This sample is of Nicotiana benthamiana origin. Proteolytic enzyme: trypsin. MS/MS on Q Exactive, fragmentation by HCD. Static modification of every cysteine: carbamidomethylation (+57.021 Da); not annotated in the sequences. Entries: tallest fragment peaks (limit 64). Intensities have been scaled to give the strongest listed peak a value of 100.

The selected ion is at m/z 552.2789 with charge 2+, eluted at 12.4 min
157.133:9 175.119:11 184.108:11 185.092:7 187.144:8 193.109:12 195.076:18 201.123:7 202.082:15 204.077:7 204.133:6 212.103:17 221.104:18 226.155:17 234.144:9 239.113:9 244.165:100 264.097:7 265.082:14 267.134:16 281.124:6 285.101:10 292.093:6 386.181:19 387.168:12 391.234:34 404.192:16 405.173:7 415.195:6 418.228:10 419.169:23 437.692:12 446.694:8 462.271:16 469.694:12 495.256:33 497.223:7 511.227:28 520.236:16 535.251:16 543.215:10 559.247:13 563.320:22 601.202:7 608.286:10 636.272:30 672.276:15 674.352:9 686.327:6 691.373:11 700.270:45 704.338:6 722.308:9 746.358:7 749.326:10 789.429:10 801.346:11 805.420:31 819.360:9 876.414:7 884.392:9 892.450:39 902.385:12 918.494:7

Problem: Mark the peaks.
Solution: 244.165 (y2), 391.234 (y3), 462.271 (y4), 563.320 (y5), 691.373 (y6), 805.420 (y7), 892.450 (y8), 495.256 (y9²⁺), 212.103 (b2), 226.155 (y2-H2O), 674.352 (y6-NH3), 195.076 (b2-NH3), 281.124 (b3-H2O), 184.108 (a2), 415.195 (internal NQTA)

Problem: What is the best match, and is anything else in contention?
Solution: NPSNQTAFPK (99%)

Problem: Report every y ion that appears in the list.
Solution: y2, y3, y4, y5, y6, y7, y8 and y9.